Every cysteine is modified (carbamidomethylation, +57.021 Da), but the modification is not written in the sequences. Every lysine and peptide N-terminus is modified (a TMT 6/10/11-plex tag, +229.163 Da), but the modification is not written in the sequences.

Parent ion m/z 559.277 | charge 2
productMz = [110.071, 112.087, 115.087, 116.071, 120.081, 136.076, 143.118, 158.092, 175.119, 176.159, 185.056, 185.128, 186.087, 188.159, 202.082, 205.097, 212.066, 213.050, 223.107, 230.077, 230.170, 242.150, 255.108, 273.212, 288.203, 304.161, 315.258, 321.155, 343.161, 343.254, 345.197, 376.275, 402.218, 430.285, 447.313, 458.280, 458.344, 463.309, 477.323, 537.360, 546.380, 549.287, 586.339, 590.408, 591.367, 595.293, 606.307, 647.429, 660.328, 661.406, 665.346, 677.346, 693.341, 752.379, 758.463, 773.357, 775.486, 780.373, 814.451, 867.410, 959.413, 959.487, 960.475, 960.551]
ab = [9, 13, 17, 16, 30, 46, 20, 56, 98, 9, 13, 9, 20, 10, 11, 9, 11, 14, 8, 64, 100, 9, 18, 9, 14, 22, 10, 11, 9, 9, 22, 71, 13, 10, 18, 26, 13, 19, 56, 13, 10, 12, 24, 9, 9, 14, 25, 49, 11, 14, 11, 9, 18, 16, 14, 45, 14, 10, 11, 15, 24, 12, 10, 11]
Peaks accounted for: whole tag 230.170; y1 175.119; y1-NH3 158.092; imm(Y) 136.076; y7 773.357; imm(F) 120.081; b4 606.307; b1 345.197; b5 693.341; a6 752.379; imm(R-NH3) 112.087; b2 402.218; b3 549.287; a5 665.346; y2-NH3 321.155; b6 780.373
Peptide matches:
1. DGFGSSYR (99%)
Modified residues: only the fixed ones
Molecular formula: C46[13C]4H73N12[15N]O16
Monoisotopic mass: 1116.5403 Da
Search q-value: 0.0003
Protein match: RH02620p (Dmel\CG10680, Q9VIQ5)
Residues: 242-249

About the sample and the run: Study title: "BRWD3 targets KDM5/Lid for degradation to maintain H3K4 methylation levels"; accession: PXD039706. The biological material was derived from Drosophila melanogaster. Experimental condition: material: embryos; time: 18-24 h after egg laying; extract: anti-HA immunoprecipitation; mixed conditions: BRWD3-HA IP and Oregon-R control IP, 3 replicates each. Enzyme: trypsin. Mass spectrometer: Orbitrap Fusion. Fragmentation method: HCD.